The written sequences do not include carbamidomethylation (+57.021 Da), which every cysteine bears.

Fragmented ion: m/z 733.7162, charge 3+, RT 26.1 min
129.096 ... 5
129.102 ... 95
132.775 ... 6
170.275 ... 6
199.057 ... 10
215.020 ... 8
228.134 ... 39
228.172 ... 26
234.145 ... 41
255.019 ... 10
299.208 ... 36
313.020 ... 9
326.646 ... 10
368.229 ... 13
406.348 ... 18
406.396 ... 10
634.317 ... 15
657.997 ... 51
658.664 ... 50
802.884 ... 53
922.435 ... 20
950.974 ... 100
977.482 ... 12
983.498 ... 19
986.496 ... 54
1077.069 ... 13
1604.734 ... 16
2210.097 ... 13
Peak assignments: [(129.102, "y1-H2O"), (228.172, "b2"), (234.145, "y2"), (299.208, "b3"), (368.229, "int. KAPA"), (634.317, "y18^3+"), (657.997, "y19^3+"), (802.884, "y15^2+"), (922.435, "y8"), (950.974, "y18^2+"), (977.482, "y19-H2O^2+"), (983.498, "b19^2+"), (986.496, "y19^2+")]
Sequences that fit:
1. VKAPAKPGDEGKVEQGMKDSK (prob. 90%)
Mods: none
Formula: C93H159N27O32S
Calculated monoisotopic mass: 2198.1365 Da
Precursor error: -4.4 ppm
Protein match: Pleckstrin homology domain-containing family G member 5 (PLEKHG5, O94827)
Residues: 145-165
Taxon: Homo sapiens
Neutral mass: 2198.127 Da
Residues the ladder does not order: V1-K2, P4-K6, P7-V13, E14-D19, S20-K21

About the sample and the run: The sample originates from Homo sapiens. Proteolysis: trypsin. Fragmented using HCD.